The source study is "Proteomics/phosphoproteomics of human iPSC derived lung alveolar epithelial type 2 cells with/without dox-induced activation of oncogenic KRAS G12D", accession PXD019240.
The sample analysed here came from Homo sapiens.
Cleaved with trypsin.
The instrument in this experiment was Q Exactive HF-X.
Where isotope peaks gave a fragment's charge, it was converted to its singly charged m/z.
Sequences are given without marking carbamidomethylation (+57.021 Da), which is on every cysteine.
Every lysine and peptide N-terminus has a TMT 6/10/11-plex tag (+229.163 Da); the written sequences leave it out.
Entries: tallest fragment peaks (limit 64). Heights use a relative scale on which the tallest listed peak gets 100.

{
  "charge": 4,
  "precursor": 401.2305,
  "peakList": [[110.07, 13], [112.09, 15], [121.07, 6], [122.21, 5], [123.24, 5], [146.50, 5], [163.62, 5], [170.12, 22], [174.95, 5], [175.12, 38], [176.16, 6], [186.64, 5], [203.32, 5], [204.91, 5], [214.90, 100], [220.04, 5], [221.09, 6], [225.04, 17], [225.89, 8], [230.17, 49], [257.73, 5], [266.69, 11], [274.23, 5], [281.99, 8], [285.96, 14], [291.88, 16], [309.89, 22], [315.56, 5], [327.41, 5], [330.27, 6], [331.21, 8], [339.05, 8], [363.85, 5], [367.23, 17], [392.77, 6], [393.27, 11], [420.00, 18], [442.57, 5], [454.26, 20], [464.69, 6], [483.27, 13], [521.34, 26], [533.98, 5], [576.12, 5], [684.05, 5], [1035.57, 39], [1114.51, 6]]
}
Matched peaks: 230.17 [intact tag] | 1035.57 [y7+] | 175.12 [y1+] | 454.26 [b2+] | 367.23 [b1+] | 112.09 [imm(R-NH3)] | 110.07 [imm(H)] | 266.69 [y2++] | 331.21 [y3++]
ID: HSLASTDEKR
ID confidence: 0.99
Chemical formula: C62[13C]8H118N18[15N]2O22
Calculated mass: 1600.8939 Da
Precursor error: -0.6 ppm
Matched intensity: 34%
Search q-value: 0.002
Protein: Prolow-density lipoprotein receptor-related protein 1 (LRP1, Q07954)
Protein's organism: Homo sapiens
Measured neutral mass: 1600.893 Da
Order taken from the database: A4-D7